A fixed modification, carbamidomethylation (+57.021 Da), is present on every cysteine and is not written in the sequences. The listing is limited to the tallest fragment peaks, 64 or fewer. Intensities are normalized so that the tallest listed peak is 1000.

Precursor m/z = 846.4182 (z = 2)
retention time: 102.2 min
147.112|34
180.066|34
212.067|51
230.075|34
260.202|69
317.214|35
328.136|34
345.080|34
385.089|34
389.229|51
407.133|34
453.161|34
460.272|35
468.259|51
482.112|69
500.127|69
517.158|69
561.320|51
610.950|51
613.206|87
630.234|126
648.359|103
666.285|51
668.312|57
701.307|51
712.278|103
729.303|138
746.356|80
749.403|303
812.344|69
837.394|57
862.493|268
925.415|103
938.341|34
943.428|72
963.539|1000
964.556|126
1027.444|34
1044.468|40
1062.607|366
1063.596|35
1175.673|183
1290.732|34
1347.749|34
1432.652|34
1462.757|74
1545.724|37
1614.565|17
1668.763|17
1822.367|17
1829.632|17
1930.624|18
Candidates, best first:
1) DNDGDLVTITSTAELK [high]
Elemental formula: C70H118N18O30 | Mass error: -2.5 ppm | Share of listed intensity explained: 79% | Precursor neutral mass: 1690.822 Da | Stretches of unproven order: D1-N2, A13-E14
Fragment assignments:
| m/z | ion |
|---|---|
| 147.112 | y1 |
| 260.202 | y2 |
| 460.272 | y4 |
| 561.320 | y5 |
| 648.359 | y6 |
| 749.403 | y7 |
| 862.493 | y8 |
| 963.539 | y9 |
| 1062.607 | y10 |
| 1175.673 | y11 |
| 1290.732 | y12 |
| 1347.749 | y13 |
| 1462.757 | y14 |
| 230.075 | b2 |
| 517.158 | b5 |
| 630.234 | b6 |
| 729.303 | b7 |
| 943.428 | b9 |
| 1044.468 | b10 |
| 1432.652 | b14 |
| 1545.724 | b15 |
| 212.067 | b2-H2O |
| 500.127 | b5-NH3 |
| 613.206 | b6-NH3 |
| 712.278 | b7-NH3 |
| 812.344 | b8-H2O |
| 925.415 | b9-H2O |
| 1027.444 | b10-NH3 |
| 701.307 | a7 |

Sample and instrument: Sample species: Arabidopsis thaliana. Digestion of the proteins employed trypsin. The spectra were recorded on TripleTOF 5600.